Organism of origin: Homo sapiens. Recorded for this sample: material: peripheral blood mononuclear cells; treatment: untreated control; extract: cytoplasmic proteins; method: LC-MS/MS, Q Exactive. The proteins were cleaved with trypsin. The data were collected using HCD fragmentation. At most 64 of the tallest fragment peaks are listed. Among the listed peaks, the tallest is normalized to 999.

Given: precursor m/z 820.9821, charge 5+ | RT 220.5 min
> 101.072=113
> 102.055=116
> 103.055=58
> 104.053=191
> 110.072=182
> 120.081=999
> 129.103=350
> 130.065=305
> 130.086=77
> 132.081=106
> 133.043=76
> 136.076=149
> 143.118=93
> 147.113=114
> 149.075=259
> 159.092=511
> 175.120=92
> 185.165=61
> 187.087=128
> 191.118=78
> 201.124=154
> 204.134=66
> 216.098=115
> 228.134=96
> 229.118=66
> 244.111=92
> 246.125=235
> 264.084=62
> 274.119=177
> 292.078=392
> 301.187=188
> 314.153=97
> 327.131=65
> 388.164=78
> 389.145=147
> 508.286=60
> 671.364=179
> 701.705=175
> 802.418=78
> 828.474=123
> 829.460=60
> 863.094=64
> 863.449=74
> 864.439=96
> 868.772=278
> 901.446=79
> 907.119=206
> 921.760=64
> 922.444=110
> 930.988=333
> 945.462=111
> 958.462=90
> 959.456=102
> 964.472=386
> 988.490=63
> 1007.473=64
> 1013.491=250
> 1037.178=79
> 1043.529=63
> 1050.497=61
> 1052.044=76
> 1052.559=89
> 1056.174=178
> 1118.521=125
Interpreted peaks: 147.113 (y(1) +K); 204.134 (y(2) +G); 301.187 (y(3) +P); 828.474 (y(8)); 671.364 (y(12)^2+); 802.418 (y(14)^2+ +FD); 1052.044 (y(18)^2+); 701.705 (y(18)^3+); 868.772 (y(23)^3+); 907.119 (y(24)^3+ +D); 945.462 (y(25)^3+ +D); 964.472 (y(26)^3+ +G); 1013.491 (y(27)^3+ +F); 1037.178 (y(28)^3+ +A); 1056.174 (y(29)^3+ +G); 292.078 (b(2) +MC(+57.02)); 129.103 (y(1)-H2O); 130.086 (y(1)-NH3); 1043.529 (y(18)-NH3^2+); 264.084 (a(2)); 201.124 (internal SL); 216.098 (internal NT); 228.134 (internal IN); 229.118 (internal DI); 244.111 (internal WG); 388.164 (internal C(+57.02)IN); 102.055 (Imm-E); 104.053 (Imm-M); 120.081 (Imm-F); 133.043 (Imm-C(cam)); 159.092 (Imm-W)
Best hit: MC(+57.02)INTEWGAFGDDGSLEDIRTEFDREIDRGSLNPGK
Confidence: 0.90
Lower-ranked matches: none
PTMs: carbamidomethylation on C2
From protein: Hexokinase-1 (HK1, P19367)
Organism: Homo sapiens
Order taken from the database: M1-C2, I3-W7, G14-D18, I19-E22, F23-D24, R25-D28, R29-N33